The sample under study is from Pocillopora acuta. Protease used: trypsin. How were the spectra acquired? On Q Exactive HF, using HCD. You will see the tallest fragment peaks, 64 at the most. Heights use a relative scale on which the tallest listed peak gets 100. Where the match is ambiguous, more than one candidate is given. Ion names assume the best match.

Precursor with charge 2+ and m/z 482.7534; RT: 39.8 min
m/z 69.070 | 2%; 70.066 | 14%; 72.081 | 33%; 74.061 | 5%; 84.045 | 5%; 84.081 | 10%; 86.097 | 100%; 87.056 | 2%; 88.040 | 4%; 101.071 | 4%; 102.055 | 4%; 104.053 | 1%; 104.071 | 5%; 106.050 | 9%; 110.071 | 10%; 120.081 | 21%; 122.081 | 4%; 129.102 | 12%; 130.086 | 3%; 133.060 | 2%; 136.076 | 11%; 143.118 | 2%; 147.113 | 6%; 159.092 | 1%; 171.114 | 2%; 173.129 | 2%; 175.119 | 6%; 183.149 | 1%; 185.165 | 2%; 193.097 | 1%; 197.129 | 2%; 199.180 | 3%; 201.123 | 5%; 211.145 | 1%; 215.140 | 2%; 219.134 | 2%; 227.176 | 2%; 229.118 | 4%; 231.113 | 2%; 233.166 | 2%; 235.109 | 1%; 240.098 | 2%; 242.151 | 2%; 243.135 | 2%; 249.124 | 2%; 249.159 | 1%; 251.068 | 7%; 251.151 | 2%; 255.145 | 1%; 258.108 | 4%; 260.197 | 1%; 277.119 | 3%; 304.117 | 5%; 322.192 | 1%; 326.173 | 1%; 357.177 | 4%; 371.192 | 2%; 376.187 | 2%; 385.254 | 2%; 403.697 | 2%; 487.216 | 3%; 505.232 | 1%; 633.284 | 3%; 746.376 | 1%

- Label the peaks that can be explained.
  106.050 -> y1 +S | 219.134 -> y2 +L | 277.119 -> b2 +EF | 376.187 -> b3 +V | 505.232 -> b4 +E | 633.284 -> b5 +Q | 746.376 -> b6 +L | 88.040 -> y1-H2O | 201.123 -> y2-H2O | 487.216 -> b4-H2O | 102.055 -> a1 | 249.124 -> a2 | 199.180 -> internal LL-CO | 227.176 -> internal LL | 229.118 -> internal VE | 240.098 -> internal EQ-H2O | 242.151 -> internal QL | 258.108 -> internal EQ | 357.177 -> internal VEQ | 371.192 -> internal EQL | 72.081 -> imm V | 84.045 -> imm E-H2O | 86.097 -> imm L/I | 101.071 -> imm Q | 120.081 -> imm F

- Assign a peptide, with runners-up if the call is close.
  1) EFVEQLLS (98%)

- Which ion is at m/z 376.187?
  m/z 376.187 = b3; the first 3 residues (EFV), charge 1+.